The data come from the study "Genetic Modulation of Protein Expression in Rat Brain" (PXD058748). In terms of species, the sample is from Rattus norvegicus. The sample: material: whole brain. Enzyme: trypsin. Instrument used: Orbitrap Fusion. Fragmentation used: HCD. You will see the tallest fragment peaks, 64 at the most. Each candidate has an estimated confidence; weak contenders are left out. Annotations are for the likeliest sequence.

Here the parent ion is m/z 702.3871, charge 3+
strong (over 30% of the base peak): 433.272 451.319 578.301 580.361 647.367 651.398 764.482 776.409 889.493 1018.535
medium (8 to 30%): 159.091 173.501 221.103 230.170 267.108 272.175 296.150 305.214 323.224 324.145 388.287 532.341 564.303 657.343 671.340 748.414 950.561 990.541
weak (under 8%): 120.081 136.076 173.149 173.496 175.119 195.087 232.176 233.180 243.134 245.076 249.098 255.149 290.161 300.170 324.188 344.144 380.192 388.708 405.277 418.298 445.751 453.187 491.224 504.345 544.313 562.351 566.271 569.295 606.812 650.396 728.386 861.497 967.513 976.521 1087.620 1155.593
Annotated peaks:
159.091  imm W
243.134  int EL
245.076  int DE
249.098  int EH-H2O
267.108  int EH
272.175  int WI-CO
296.150  int HW-CO
300.170  int WI
305.214  tag ion
324.145  int HW
344.144  int VDE
380.192  int LEH
405.277  a1
433.272  b1
451.319  y1
453.187  int EHW
504.345  a2
532.341  b2
544.313  y6++
562.351  y2-H2O
566.271  int LEHW
569.295  b7-H2O++
578.301  b7++
580.361  y2
647.367  b3
651.398  y3
671.340  b8++
748.414  a4
764.482  y4
776.409  b4
861.497  a5
889.493  b5
950.561  y5
990.541  a6
1018.535  b6
1087.620  y6
1155.593  b7
Peptide call: [TMTpro]-QVDELEHWIAEK[TMTpro] - confident, 99%
Mods: a TMTpro tag on the N-terminus and a TMTpro tag on K12 | Monoisotopic mass: 2104.1450 Da | Precursor error: -2.6 ppm | Intensity explained: 80% | Bond coverage: 11 of 11 | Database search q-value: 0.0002 | Order taken from the database: none